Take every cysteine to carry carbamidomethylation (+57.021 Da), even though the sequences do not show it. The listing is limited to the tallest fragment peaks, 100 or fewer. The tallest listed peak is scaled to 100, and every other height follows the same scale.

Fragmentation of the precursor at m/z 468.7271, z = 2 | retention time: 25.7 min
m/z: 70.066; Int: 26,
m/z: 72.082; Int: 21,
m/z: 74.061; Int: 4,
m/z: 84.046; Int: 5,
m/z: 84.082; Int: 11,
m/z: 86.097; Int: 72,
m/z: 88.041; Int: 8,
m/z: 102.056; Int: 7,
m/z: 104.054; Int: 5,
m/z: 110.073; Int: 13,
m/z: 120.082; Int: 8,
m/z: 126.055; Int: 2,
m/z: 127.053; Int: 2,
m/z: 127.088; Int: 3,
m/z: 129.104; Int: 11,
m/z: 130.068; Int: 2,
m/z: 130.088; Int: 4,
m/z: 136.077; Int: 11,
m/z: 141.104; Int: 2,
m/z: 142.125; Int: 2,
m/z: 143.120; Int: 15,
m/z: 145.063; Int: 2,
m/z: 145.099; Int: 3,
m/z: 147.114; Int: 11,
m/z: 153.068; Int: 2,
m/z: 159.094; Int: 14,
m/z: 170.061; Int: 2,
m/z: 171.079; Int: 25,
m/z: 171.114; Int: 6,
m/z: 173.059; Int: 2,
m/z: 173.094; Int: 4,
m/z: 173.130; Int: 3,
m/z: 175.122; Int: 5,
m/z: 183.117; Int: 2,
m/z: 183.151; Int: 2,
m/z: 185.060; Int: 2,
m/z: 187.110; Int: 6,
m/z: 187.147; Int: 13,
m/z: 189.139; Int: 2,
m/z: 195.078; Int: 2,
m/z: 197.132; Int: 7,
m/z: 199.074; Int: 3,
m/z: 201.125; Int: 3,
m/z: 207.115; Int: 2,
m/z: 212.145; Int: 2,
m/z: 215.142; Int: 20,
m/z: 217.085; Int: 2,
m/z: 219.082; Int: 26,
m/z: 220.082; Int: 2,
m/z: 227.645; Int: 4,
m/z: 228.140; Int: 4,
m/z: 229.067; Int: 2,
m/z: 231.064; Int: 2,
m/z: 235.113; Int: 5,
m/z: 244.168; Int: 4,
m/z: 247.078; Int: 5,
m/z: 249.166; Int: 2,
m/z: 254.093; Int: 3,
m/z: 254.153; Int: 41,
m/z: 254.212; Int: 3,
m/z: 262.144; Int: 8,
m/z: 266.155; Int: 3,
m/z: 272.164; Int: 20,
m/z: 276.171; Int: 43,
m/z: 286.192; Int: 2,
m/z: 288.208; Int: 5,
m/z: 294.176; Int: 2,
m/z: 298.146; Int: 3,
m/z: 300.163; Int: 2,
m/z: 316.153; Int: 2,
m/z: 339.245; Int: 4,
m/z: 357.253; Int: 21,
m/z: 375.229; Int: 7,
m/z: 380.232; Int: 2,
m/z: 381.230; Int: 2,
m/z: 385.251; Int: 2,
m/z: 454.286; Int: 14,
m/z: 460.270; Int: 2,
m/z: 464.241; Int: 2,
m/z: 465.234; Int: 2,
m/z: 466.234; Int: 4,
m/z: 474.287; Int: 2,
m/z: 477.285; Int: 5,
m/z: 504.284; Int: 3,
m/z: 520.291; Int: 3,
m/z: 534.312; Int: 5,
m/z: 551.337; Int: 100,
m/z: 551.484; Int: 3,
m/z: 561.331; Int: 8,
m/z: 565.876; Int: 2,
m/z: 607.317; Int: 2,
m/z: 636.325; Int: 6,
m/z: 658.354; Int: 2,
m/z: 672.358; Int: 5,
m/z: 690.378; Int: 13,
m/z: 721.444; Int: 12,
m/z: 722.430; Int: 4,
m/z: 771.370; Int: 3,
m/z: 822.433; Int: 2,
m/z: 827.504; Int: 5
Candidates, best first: {"DMESVLDK": 0.85, "another sequence or form": 0.15}
Mods: none; Chemical formula: C38H65N9O16S; Mass error: +13.5 ppm; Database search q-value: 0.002; Protein: Signal recognition particle receptor subunit alpha (SRPRA, P08240); Protein positions: 337-344; Protein's organism: Homo sapiens; Neutral mass: 935.440 Da; Cleavage: one end was not made by the enzyme
Matched peaks: 147.114 = y1, 262.144 = y2, 375.229 = y3, 561.331 = y5, 690.378 = y6, 247.078 = b2, 129.104 = y1-H2O, 130.088 = y1-NH3, 272.164 = y5-H2O++, 672.358 = y6-H2O, 229.067 = b2-H2O, 88.041 = a1, 219.082 = a2, 298.146 = int. ESV-H2O, 316.153 = int. ESV, 72.082 = immonium V, 84.046 = immonium E-H2O, 84.082 = immonium K-NH3, 86.097 = immonium L/I, 102.056 = immonium E, 104.054 = immonium M

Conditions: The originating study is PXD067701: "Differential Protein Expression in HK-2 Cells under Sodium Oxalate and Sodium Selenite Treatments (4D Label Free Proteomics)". The origin of the sample is Homo sapiens. Human proximal tubular HK-2 cells were exposed to sodium oxalate (with sodium selenite also studied) to investigate oxalate-induced injury and ferroptosis by label-free proteomics. These runs hold untreated HK-2 cells and sodium oxalate-treated cells, three replicates each. Protein cleavage by trypsin. Recorded with HCD fragmentation (instrument: Q Exactive).